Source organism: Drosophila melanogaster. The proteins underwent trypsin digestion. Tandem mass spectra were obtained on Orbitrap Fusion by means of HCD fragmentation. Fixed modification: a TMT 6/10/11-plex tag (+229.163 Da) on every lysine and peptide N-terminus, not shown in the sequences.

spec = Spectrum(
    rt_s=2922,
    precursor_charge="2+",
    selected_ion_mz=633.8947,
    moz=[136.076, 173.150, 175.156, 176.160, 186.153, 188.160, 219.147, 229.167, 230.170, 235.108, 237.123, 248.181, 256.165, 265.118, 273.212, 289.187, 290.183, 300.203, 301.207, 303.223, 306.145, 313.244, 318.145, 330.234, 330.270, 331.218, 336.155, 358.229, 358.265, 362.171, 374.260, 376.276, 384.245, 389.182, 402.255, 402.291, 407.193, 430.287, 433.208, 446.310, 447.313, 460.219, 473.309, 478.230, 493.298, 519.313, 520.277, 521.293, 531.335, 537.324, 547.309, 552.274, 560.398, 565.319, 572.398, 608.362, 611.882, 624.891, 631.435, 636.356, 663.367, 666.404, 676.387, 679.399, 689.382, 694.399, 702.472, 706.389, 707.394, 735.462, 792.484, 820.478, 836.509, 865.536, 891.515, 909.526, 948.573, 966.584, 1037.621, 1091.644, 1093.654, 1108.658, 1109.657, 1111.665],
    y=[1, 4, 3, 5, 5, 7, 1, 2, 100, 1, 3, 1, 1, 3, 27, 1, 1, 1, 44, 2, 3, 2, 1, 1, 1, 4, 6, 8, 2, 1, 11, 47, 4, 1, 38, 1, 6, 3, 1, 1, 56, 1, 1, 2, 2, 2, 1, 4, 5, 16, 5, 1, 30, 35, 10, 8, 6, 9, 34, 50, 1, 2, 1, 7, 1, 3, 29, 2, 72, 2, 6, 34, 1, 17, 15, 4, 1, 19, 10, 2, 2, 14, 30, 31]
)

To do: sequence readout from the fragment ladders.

The precursor sits at m/z 633.8947 with charge 2+, so the neutral mass is 1265.775 Da.

y series, read from the C-terminus, starting from water plus a proton (19.018):
y1 376.276: +357.258 = K(+229.16)
y2 447.313: +71.037 = A
y3 560.398: +113.085 = L/I
y4 631.435: +71.037 = A
y5 702.472: +71.037 = A
y6 865.536: +163.064 = Y
y7 966.584: +101.048 = T
Remaining mass between the last y ion and MH+: 300.20 = A with the terminal +229.16

b ladder from the N-terminus, baseline proton = 1.007:
b1 301.207: +300.200 = A with the terminal +229.16
b2 402.255: +101.048 = T
b3 565.319: +163.064 = Y
b4 636.356: +71.037 = A
b5 707.394: +71.038 = A
b6 820.478: +113.084 = L/I
b7 891.515: +71.037 = A
Spacing between the final b ion and MH+ minus water: 357.26 = K(+229.16)

The spectrum matches ATYAAIAK, whose calculated mass is 1265.775 Da. The steps do not tell L from I, so the letters chosen there are not shown by the ladders.

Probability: 0.99
Ion assignments: {"y(1)": 376.276, "y(2)": 447.313, "y(3)": 560.398, "y(4)": 631.435, "y(5)": 702.472, "y(6)": 865.536, "y(7)": 966.584, "b(1)": 301.207, "b(2)": 402.255, "b(3)": 565.319, "b(4)": 636.356, "b(5)": 707.394, "b(6)": 820.478, "b(7)": 891.515, "y(1)-H2O": 358.265, "y(2)-NH3": 430.287, "y(7)-H2O": 948.573, "b(2)-H2O": 384.245, "b(3)-H2O": 547.309, "b(5)-H2O": 689.382, "a(1)": 273.212, "a(2)": 374.260, "a(3)": 537.324, "a(4)": 608.362, "a(5)": 679.399, "a(6)": 792.484, "precursor-H2O²⁺": 624.891, "int YA": 235.108, "int TY-CO": 237.123, "int AAI": 256.165, "int TY": 265.118, "int YAA": 306.145, "int TYA-H2O": 318.145, "int TYA": 336.155, "int TYAA": 407.193, "Imm-Y": 136.076, "whole tag": 230.170}
Further peaks fit a co-eluting peptide: TVTYPVK [z=2] - b(3) 531.335, y(3) 572.398, b(4) 694.399, y(4) 735.462, y(5) 836.509